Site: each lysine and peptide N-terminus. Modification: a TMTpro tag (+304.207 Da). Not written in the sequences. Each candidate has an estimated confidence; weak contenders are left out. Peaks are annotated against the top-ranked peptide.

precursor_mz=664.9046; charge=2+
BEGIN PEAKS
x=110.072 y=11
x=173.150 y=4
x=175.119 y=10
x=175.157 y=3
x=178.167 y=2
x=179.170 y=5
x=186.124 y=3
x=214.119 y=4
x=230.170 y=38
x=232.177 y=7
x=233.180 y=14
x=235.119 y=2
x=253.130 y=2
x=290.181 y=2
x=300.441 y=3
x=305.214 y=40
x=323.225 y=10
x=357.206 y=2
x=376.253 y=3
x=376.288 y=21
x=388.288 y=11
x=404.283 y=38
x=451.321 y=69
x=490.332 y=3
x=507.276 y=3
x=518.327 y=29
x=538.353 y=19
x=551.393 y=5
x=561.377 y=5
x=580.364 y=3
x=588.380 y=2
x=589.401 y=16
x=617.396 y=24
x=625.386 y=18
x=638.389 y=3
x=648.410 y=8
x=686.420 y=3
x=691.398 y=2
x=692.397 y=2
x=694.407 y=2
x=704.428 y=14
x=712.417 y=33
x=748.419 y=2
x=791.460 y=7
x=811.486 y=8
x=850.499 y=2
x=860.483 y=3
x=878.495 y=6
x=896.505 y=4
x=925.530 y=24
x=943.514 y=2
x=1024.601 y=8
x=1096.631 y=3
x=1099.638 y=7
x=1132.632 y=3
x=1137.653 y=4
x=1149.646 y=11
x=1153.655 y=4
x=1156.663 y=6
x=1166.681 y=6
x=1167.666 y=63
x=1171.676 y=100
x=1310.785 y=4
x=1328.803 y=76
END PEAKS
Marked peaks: 451.321 y1 +K, 538.353 y2 +S, 625.386 y3 +S, 712.417 y4 +S, 811.486 y5 +V, 925.530 y6 +N, 404.283 b1 +V, 518.327 b2 +N, 617.396 b3 +V, 704.428 b4 +S, 791.460 b5 +S, 878.495 b6 +S, 694.407 y4-18, 686.420 b4-18, 860.483 b6-18, 376.288 a1, 490.332 a2, 589.401 a3, 850.499 a6, 1328.803 precursor, 305.214 tag ion
Assignment: VNVSSSK
Estimated probability: 0.99
Share of listed intensity explained: 53%; Bonds covered: 6 of 6; From protein: Titin (TTN, Q8WZ42); Location: 26368-26374; Protein's organism: Homo sapiens; Observed mass: 1327.795 Da; Order not shown by the fragments: none

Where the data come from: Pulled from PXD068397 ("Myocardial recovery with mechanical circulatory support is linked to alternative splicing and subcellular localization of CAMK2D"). The sample originates from Homo sapiens. The peptides result from digestion with trypsin. Acquisition instrument: Q Exactive HF-X. The peak lists were processed by MaxQuant, which moves fragments of known charge to their 1+ m/z.